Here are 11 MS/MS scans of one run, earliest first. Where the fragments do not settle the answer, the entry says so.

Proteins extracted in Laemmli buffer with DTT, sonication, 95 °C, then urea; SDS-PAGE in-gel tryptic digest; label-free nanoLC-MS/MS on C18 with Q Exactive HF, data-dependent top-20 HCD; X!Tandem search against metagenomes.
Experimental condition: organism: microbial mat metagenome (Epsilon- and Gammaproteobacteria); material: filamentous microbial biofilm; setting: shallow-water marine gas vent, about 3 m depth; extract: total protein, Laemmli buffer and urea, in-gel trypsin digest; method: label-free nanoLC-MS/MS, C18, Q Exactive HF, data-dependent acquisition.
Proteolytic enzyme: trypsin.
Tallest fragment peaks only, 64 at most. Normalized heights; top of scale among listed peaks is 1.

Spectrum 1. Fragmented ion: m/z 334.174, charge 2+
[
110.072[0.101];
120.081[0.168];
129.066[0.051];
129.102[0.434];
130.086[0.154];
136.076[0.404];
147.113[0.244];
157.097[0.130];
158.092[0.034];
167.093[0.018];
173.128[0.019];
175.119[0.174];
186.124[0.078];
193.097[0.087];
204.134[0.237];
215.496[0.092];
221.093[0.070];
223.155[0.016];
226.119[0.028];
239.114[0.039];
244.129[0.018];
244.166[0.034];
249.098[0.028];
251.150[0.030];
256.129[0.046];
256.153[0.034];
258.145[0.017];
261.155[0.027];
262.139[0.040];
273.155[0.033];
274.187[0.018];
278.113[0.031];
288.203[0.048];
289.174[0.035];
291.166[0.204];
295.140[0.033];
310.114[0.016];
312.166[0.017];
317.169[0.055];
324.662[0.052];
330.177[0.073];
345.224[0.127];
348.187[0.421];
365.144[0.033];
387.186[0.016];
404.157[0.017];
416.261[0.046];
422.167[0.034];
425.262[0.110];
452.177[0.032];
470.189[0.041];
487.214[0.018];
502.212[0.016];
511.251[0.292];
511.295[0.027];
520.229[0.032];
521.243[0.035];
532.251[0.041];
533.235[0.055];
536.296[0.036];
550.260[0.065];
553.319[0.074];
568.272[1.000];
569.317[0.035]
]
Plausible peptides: {"VGYGSGK": "95%"}
Theoretical neutral mass: 666.3337 Da; Backbone bonds with an ion: 6 of 6; Residues whose order the peaks leave open: none
Interpreted peaks: 129.10: a2 | 130.09: y1-NH3 | 136.08: immonium Y | 147.11: y1 | 157.10: b2 | 186.12: y2-H2O | 193.10: internal GY-CO | 204.13: y2 | 221.09: internal GY | 256.13: y5++ | 273.16: y3-H2O | 278.11: internal GYG | 291.17: y3 | 330.18: y4-H2O | 348.19: y4 | 365.14: internal GYGS | 511.25: y5 | 550.26: y6-H2O | 568.27: y6

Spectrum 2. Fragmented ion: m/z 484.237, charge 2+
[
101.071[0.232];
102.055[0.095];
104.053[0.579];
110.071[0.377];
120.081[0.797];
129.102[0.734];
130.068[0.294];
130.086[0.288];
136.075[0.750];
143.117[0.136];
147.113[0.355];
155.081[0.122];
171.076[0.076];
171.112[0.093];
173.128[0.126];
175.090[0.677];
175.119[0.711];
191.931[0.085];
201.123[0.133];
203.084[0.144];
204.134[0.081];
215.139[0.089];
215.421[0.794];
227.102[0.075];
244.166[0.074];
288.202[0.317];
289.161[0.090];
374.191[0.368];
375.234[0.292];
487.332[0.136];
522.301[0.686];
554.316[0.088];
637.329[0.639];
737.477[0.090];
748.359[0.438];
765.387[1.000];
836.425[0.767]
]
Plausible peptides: {"MAQDFSLR": "99%"}
Theoretical neutral mass: 966.4593 Da; Backbone bonds with an ion: 7 of 7; Residues whose order the peaks leave open: none
Interpreted peaks: 101.07: immonium Q | 104.05: immonium M | 120.08: immonium F | 173.13: internal SL-CO | 175.09: a2 | 175.12: y1 | 201.12: internal SL | 203.08: b2 | 288.20: y2 | 374.19: y6-H2O++ | 375.23: y3 | 522.30: y4 | 637.33: y5 | 748.36: y6-NH3 | 765.39: y6 | 836.43: y7

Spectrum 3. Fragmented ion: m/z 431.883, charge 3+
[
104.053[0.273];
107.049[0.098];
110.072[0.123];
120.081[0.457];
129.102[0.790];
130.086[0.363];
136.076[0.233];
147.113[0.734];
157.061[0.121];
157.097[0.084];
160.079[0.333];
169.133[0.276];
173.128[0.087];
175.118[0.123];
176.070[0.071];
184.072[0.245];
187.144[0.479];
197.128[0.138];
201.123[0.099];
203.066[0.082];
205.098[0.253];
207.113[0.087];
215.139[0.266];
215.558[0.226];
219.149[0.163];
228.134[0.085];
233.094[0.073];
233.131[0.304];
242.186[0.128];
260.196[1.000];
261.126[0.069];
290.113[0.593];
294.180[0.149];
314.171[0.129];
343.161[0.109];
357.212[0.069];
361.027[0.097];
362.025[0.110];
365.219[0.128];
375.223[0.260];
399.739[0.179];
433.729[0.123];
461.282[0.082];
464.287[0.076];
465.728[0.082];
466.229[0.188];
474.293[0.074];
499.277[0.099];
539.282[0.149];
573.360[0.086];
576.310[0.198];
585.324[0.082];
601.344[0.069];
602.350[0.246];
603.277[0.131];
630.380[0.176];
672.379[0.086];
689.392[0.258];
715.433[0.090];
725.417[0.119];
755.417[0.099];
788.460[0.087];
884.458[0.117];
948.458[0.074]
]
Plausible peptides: not identified

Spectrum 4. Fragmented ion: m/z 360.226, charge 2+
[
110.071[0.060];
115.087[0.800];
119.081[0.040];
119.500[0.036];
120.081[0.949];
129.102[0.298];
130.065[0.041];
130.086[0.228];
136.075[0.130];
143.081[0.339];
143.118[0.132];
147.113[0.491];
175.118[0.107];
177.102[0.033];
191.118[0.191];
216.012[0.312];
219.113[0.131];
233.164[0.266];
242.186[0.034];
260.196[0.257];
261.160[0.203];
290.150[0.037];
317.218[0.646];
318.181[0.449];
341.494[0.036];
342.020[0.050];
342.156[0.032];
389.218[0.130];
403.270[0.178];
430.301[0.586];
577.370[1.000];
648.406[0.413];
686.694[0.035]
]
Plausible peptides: {"AAFLGIK": "95%"}
Theoretical neutral mass: 718.4378 Da; Backbone bonds with an ion: 6 of 6; Residues whose order the peaks leave open: none
Interpreted peaks: 115.09: a2 | 120.08: immonium F | 129.10: y1-H2O | 130.09: y1-NH3 | 143.08: b2 | 147.11: y1 | 191.12: internal AF-CO | 219.11: internal AF | 233.16: internal FL-CO | 242.19: y2-H2O | 260.20: y2 | 261.16: internal FL | 290.15: b3 | 317.22: y3 | 318.18: internal FLG | 389.22: internal AFLG | 430.30: y4 | 577.37: y5 | 648.41: y6

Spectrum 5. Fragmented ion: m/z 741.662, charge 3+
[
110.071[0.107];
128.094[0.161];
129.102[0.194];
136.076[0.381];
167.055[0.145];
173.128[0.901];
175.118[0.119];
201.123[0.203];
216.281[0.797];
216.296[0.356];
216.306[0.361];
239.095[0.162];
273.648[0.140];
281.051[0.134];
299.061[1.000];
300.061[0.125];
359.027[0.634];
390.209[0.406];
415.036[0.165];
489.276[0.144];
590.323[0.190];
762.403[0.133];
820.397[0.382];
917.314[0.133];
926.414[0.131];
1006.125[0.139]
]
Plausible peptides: unknown

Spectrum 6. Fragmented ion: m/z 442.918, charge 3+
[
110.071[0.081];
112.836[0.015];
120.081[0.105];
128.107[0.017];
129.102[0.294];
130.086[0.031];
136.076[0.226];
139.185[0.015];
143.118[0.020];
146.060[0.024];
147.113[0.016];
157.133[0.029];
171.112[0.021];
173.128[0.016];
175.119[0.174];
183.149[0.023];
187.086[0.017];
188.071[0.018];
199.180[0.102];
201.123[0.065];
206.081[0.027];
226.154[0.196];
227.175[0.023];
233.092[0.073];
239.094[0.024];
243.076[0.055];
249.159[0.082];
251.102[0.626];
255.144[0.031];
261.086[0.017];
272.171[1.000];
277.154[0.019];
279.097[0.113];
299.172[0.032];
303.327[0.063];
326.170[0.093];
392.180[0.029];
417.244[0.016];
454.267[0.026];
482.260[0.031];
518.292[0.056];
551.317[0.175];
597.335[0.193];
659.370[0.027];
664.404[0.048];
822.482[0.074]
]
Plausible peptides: {"DYIIPKPLDPR": "80%", "anything else": "20%"}
Interpreted peaks: 136.08: immonium Y | 175.12: y1 | 199.18: internal II-CO | 226.15: internal PK | 227.18: internal II | 249.16: internal YI-CO | 251.10: a2 | 255.14: y2-NH3 | 261.09: b2-H2O | 272.17: y2 | 277.15: internal YI | 279.10: b2 | 299.17: y5++ | 326.17: internal PLD | 392.18: b3 | 454.27: internal KPLD | 551.32: internal PKPLD | 597.34: y5 | 822.48: y7

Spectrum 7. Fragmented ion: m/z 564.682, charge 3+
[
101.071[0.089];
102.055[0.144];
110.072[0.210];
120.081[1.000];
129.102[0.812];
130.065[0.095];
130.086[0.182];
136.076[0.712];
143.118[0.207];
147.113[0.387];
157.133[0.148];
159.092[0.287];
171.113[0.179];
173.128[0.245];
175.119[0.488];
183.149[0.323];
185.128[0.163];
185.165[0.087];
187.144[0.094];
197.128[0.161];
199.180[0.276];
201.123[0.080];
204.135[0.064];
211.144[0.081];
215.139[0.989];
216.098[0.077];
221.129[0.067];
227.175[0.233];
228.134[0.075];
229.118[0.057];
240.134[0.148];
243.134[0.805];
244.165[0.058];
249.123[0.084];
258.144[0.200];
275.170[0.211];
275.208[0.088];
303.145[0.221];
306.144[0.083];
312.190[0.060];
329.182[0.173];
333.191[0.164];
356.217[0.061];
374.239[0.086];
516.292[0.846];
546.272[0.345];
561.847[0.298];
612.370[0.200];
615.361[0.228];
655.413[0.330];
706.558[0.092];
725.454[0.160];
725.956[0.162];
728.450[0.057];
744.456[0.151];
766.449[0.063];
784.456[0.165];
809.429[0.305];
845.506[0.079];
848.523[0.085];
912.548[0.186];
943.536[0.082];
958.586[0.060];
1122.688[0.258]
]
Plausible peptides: {"IEILTPIKEPVLAQK": "99%"}
Theoretical neutral mass: 1691.0233 Da; Backbone bonds with an ion: 9 of 14; Residues whose order the peaks leave open: I1-E2, P6-I7, P10-A13
Interpreted peaks: 101.07: immonium Q | 102.06: immonium E | 129.10: y1-H2O | 130.09: y1-NH3 | 147.11: y1 | 215.14: a2 | 243.13: b2 | 258.14: y2-NH3 | 275.17: y2 | 312.19: internal LTP | 329.18: y3-NH3 | 356.22: b3 | 561.85: y10++ | 612.37: y11++ | 655.41: y6 | 725.45: y13++ | 725.96: y13++ isotope | 766.45: y7-H2O | 784.46: y7 | 912.55: y8 | 1122.69: y10

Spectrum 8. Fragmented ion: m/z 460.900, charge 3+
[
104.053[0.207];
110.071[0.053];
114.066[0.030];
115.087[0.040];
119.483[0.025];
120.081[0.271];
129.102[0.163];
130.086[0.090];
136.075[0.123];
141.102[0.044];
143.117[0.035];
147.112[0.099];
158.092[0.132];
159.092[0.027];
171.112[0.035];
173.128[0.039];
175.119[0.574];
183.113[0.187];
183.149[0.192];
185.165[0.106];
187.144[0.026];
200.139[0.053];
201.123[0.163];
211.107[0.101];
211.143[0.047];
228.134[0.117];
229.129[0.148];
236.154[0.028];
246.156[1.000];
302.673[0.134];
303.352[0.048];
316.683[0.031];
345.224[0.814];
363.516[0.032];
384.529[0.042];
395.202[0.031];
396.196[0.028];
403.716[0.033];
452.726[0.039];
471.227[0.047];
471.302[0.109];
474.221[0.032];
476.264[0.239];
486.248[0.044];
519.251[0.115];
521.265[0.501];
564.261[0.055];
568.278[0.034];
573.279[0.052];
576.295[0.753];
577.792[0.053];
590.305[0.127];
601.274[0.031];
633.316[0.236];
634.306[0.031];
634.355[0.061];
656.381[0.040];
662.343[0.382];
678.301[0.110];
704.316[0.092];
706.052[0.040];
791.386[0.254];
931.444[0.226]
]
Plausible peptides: no reliable match

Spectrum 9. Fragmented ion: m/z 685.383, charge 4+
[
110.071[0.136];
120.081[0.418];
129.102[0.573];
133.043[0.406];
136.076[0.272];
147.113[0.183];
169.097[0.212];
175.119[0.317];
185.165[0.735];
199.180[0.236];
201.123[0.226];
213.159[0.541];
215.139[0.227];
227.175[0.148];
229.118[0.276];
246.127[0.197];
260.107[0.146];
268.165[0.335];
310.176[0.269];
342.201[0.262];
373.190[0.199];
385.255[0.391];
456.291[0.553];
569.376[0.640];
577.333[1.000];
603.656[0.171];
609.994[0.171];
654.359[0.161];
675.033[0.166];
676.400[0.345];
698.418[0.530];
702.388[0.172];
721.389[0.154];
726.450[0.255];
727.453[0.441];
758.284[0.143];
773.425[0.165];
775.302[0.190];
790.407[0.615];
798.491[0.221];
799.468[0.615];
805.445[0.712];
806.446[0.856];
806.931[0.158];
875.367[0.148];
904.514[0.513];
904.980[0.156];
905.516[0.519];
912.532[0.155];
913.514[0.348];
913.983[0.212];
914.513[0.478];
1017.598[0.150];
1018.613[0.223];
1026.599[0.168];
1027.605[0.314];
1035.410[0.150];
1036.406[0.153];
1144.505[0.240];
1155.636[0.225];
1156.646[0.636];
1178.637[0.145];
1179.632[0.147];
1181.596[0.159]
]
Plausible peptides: none found
Part of the spectrum fits: GC(cam)NQSEVVC(cam)LVEVPAVYK/3 at m/z 684.34, with 147.11: y1 | 310.18: y2 | 577.33: y5 | 676.40: y6 | 775.30: b7 | 805.45: y7 | 904.51: y8 | 1017.60: y9

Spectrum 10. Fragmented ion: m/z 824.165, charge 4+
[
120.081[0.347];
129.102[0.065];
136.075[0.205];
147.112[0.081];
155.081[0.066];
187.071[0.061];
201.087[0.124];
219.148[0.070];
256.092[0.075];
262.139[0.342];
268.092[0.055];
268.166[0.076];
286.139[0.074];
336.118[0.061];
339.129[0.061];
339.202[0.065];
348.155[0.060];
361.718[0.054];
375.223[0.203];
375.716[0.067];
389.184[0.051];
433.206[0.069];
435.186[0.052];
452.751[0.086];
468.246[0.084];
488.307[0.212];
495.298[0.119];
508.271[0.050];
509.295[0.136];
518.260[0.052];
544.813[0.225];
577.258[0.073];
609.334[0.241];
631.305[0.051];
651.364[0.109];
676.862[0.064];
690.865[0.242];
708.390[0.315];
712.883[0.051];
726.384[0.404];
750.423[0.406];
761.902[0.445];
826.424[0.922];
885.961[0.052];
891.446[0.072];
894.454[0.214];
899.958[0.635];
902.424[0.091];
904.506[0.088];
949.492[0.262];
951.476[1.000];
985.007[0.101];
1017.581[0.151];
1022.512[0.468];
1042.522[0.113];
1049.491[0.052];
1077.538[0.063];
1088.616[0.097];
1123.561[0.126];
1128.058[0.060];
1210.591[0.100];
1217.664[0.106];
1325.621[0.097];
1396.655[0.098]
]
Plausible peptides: unassigned

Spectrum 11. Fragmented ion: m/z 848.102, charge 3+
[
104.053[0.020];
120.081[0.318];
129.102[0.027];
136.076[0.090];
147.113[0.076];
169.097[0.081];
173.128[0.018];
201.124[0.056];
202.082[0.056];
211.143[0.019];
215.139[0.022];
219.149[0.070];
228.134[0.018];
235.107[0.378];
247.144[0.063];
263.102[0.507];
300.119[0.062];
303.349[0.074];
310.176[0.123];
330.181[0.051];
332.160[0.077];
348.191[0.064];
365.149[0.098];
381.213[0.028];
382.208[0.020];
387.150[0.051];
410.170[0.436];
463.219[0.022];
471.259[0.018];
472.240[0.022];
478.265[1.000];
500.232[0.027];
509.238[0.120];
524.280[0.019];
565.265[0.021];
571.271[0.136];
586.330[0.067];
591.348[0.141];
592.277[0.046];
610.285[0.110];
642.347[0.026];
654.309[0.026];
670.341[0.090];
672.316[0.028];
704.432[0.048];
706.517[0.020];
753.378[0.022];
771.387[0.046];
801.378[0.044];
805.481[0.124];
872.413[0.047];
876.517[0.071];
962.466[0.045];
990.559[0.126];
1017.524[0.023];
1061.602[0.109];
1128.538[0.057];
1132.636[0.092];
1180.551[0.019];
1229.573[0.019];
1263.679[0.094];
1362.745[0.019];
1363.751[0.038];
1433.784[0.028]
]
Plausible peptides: unassigned